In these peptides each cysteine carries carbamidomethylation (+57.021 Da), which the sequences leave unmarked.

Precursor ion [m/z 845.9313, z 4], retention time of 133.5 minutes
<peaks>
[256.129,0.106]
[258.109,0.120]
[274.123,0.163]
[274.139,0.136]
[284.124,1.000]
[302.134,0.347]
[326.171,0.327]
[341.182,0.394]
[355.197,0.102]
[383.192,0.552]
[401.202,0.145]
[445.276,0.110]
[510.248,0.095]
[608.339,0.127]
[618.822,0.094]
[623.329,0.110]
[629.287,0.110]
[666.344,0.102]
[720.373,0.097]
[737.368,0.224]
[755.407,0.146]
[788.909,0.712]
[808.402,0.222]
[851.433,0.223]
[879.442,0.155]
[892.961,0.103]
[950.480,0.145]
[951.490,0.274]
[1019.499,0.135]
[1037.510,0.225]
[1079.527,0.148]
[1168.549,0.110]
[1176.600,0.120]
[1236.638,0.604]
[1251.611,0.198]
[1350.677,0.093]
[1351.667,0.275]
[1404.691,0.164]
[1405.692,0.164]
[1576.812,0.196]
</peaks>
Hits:
1) [Acetyl]-SATVNNPFQHLVEPLDPKDPQQQFYNLAK	strong, 90%
Elemental formula: C153H230N40O47
Share of listed intensity explained: 66%
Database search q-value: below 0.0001
Observed mass: 3379.696 Da
Residues whose order the peaks leave open: S1-T3, P7-L11, E13-D16, P17-K18, P20-Q23, N26-K29
Labelled peaks:
y4 445.276
y5 608.339
y6 755.407
y10 1236.638
y10++ 618.822
y11 1351.667
y13 1576.812
y13++ 788.909
b3 302.134
b4 401.202
b6 629.287
b11 1251.611
b12 1350.677
b3-H2O 284.124
b4-H2O 383.192
a3 274.139
internal-VEP 326.171
internal-DPK 341.182
internal-PFQH 510.248
internal-PFQHL 623.329
internal-PLDPKD 666.344

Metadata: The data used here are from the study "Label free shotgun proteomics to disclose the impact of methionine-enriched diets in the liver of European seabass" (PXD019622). Sample from Dicentrarchus labrax. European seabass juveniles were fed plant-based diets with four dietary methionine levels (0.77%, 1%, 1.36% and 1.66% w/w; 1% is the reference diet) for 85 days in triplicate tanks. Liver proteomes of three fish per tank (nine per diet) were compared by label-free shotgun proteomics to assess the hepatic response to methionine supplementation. Sample details: material: liver; time: 85 days of feeding. Proteins were digested with trypsin. Spectra from Q Exactive.